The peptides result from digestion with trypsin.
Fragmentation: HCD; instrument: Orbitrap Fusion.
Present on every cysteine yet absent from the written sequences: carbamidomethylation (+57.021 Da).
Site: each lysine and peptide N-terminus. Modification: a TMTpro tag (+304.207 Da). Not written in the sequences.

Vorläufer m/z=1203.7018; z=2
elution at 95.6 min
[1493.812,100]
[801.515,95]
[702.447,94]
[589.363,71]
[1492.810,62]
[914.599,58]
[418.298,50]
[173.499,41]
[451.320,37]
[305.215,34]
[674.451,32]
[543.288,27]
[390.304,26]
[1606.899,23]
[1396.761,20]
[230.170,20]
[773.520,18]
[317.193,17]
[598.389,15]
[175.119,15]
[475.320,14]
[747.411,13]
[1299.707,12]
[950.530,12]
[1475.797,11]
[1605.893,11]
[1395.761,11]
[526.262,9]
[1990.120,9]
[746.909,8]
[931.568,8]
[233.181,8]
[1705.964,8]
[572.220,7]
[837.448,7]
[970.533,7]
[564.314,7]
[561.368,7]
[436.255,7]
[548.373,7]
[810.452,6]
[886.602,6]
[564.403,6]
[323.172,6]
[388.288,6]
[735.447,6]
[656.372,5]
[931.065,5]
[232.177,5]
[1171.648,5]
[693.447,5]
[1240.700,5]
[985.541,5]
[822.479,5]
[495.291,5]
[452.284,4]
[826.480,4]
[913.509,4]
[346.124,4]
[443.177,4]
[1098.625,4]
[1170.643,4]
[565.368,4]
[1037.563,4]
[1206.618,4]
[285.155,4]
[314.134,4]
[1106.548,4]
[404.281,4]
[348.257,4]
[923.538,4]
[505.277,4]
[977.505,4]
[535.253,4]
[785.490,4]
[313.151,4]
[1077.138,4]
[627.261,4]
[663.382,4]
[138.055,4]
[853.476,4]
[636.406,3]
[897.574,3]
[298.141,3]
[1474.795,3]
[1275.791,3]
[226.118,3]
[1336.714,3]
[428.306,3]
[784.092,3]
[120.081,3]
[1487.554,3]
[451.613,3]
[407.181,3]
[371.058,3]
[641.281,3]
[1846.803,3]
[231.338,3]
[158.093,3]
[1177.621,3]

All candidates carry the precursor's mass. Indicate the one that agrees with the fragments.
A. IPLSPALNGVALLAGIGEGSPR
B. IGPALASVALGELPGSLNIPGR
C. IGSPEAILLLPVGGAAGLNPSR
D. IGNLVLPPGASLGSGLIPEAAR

D, IGNLVLPPGASLGSGLIPEAAR. Number of matched b and y ions: 2 for A, 3 for B, 3 for C and 18 for D.

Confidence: high
Peaks accounted for: y16 M+1 (1493.812) | b5 (801.515) | b4 (702.447) | b3 (589.363) | y16 (1492.810) | b6 (914.599) | b1 (418.298) | cleaved tag (305.215) | a4 (674.451) | y5 (543.288) | a1 (390.304) | a5 (773.520) | y3 (317.193) | y1 (175.119) | b2 (475.320) | y16(2+) M+1 (747.411) | y16-17 (1475.797) | y17 (1605.893) | y15 (1395.761) | y5-17 (526.262) | y16(2+) (746.909) | y10 (970.533) | a3 (561.368) | a6 (886.602) | internal PPGA (323.172) | y6 (656.372) | y12 M+1 (1171.648) | y8 (826.480) | y9 (913.509) | y12 (1170.643) | internal GNL (285.155) | internal PGAS (313.151) | b6-17 (897.574) | internal PEA (298.141) | y16-18 (1474.795) | internal PGA (226.118) | y1-17 (158.093)